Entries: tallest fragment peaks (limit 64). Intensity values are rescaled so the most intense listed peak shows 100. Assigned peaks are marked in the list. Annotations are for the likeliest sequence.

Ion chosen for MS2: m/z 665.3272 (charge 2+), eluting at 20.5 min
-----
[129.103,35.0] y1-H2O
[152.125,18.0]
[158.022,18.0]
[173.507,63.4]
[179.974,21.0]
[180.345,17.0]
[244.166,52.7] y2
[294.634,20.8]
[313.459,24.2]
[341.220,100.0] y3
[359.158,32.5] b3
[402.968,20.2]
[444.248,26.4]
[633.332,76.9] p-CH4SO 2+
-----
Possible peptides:
- KDDIQQM(ox)NPPK [0.85]
- KDDLQQM(ox)NPPK [0.05]
Modifications: oxidation on M7 | Formula: C55H92N16O20S | Theoretical neutral mass: 1328.6395 Da | Cleavages seen: 3 of 10

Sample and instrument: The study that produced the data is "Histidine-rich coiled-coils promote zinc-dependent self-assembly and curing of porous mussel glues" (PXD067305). Sample origin: Mytilus edulis. The sample was digested using trypsin. What were the spectra measured on? Orbitrap Fusion.